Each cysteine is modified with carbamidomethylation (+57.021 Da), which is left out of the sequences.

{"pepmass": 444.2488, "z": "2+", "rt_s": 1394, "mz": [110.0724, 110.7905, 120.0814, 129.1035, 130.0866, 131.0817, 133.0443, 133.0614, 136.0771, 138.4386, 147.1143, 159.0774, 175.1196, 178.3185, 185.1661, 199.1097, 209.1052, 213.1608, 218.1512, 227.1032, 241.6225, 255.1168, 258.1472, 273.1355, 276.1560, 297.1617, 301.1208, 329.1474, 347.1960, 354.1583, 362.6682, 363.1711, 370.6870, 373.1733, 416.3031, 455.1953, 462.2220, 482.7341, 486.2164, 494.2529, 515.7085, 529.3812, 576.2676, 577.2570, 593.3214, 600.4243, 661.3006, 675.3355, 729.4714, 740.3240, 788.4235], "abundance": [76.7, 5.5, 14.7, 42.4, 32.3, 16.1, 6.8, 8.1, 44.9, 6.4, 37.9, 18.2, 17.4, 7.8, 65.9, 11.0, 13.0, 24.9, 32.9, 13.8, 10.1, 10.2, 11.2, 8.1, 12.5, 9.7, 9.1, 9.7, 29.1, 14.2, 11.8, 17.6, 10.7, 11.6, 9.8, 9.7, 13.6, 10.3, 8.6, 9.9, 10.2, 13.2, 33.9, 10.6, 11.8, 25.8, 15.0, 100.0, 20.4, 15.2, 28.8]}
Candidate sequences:
1. VLVNDAQ(+0.98)K, probability 99%
PTMs: deamidation on Q7
Precursor mass error: +7.9 ppm
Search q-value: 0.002
From protein: Transcription intermediary factor 1-beta (TRIM28, Q13263)
Position in protein: 312-319
Order not shown by the fragments: none
Fragment annotation: 129.1035: y1-H2O; 130.0866: y1-NH3; 147.1143: y1; 185.1661: a2; 213.1608: b2; 258.1472: y2-H2O; 276.1560: y2; 329.1474: int. VND; 347.1960: y3; 462.2220: y4; 576.2676: y5; 675.3355: y6; 788.4235: y7

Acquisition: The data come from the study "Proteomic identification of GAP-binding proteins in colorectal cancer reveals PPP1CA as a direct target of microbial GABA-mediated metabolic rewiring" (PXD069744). Organism: Homo sapiens. Recorded for this sample: strain: RKO; material: cell lysate; health: colorectal cancer; treatment: vehicle (DMSO). For digestion, trypsin was used. Instrument: Orbitrap Fusion Lumos, HCD.